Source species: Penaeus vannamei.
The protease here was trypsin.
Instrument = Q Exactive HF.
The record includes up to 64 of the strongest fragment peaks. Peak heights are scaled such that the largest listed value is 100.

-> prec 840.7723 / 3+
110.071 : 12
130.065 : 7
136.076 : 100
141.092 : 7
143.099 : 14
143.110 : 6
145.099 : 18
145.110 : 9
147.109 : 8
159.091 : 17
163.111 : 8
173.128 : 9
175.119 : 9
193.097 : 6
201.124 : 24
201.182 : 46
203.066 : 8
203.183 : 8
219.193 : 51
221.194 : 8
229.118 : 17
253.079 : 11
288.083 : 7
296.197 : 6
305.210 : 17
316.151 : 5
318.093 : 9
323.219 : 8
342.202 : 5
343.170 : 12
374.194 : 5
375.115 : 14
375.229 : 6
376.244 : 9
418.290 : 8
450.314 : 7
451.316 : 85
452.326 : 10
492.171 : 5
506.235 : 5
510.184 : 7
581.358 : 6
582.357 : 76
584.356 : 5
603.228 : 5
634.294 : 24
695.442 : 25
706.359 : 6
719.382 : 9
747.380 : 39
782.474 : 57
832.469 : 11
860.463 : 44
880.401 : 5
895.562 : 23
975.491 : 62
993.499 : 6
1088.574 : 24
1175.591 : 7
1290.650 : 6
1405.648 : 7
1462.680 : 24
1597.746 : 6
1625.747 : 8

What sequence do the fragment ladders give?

The precursor, m/z 840.7723 with charge state 3+, has neutral mass 2519.295 Da.

y ladder (C-terminus first), start = water + proton (19.018):
y1 451.316: +432.298 = K(+304.21)
y2 582.357: +131.041 = M
y3 695.442: +113.085 = L/I
y4 782.474: +87.032 = S
y5 895.562: +113.088 = L/I
MH+ minus the last y ion: 1624.74 = a gap that this step does not resolve

b fragments, read from the N-terminus, starting with one proton (1.007):
b(n) 343.170: +342.163 = a mass that would fit R + W
b(n) 506.235: +163.065 = Y
b(n) 634.294: +128.059 = Q
b(n) 747.380: +113.086 = L/I
b(n) 860.463: +113.083 = L/I
b(n) 975.491: +115.028 = D
b(n) 1088.574: +113.083 = L/I
b(n) 1175.591: +87.017 = S
b(n) 1405.648: +230.057 = a mass that would fit D + D
b(n) 1462.680: +57.032 = G
b(n) 1625.747: +163.067 = Y

These singly charged ions give only part of the sequence: (342.163 Da)YQLLDLS(230.057 Da)GYLSLMK[iTRAQ8plex]. Any L could be I.

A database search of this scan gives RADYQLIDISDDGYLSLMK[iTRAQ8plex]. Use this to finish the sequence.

- RAD: calculated 342.165, observed 342.163
- DD: calculated 230.054, observed 230.057
Peptide mass: 2519.288 Da (calculated).

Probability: 0.99
Peak identities:
136.08,immonium Y
173.13,internal IS-28
201.12,internal IS
203.07,internal SD
229.12,internal ID
288.08,internal DDG
316.15,internal DIS
318.09,internal SDD
342.20,internal LID
343.17,b3
374.19,b6(2+)
375.12,internal SDDG
451.32,y1
506.24,b4
582.36,y2
634.29,b5
695.44,y3
719.38,a6
747.38,b6
782.47,y4
832.47,a7
860.46,b7
895.56,y5
975.49,b8
1088.57,b9
1175.59,b10
1290.65,b11
1405.65,b12
1462.68,b13
1597.75,a14
1625.75,b14